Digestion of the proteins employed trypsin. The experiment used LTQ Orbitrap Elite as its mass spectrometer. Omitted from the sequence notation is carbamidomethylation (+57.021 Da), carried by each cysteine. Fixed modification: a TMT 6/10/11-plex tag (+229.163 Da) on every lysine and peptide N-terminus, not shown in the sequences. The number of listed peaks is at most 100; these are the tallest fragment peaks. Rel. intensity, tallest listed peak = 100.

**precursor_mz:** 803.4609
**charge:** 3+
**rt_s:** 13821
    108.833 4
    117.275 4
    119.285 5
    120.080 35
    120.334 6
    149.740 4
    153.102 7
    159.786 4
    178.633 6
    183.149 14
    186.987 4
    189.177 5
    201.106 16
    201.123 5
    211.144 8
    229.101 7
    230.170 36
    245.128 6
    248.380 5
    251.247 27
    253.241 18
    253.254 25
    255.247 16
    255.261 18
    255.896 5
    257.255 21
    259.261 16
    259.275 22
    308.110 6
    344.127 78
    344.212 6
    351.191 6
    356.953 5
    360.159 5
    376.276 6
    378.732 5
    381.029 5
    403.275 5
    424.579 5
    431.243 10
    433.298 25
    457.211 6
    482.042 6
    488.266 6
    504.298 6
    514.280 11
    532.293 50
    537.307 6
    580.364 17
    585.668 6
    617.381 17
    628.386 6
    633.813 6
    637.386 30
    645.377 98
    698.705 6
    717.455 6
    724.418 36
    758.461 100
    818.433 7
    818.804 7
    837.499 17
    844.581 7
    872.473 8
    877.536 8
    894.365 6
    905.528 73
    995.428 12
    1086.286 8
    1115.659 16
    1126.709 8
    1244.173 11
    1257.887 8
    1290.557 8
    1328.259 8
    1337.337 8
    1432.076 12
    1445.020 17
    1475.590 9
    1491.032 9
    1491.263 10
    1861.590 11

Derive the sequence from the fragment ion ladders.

For the precursor at m/z 803.4609 in charge state 3+, the neutral mass is 2407.361 Da.

y ions read from the C-terminal end; the starting point is water plus a proton (19.018):
y1 376.276: +357.258 = K(+229.16)
y2 433.298: +57.022 = G
y3 580.364: +147.066 = F
y4 637.386: +57.022 = G
y5 724.418: +87.032 = S
y6 837.499: +113.081 = L/I
Remaining mass between the last y ion and MH+: 1570.87 = an unread stretch

The b ions, taken from the N-terminus, build up from a proton (1.007):
b1 344.212: +343.205 = N with the terminal +229.16
b2 431.243: +87.031 = S
b3 532.293: +101.050 = T
b4 645.377: +113.084 = L/I
b5 758.461: +113.084 = L/I
b6 905.528: +147.067 = F
b8 1115.659: +210.131 = a gap, perhaps L/I + P

The complement of y 837.499 lies 456.22 from b 1115.659: an unread stretch

Result: NSTLLF<210.131><456.22>LSGFGK, incomplete where a mass is shown. Leu and Ile weigh the same, so both are written L.

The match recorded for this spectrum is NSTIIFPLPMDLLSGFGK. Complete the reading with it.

The gap of 210.131 is PL, calculated 210.137.
The gap of 456.22 is PMDL, calculated 456.204.
Total: 2407.359 Da calculated, 2407.361 Da from the precursor.

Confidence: very strong
Peak annotations:
ion	m/z
immonium F	120.080
internal-PL-CO	183.149
internal-PM-CO	201.106
internal-LS	201.123
internal-PL	211.144
internal-PM	229.101
tag ion	230.170
internal-FP	245.128
internal-PMD	344.127
b1	344.212
internal-MDL	360.159
y1	376.276
b2	431.243
y2	433.298
internal-LPMD	457.211
a3	504.298
b3-H2O	514.280
b3	532.293
y3	580.364
a4	617.381
y4	637.386
b4	645.377
y5	724.418
b5	758.461
y6	837.499
a6	877.536
b6	905.528
b8	1115.659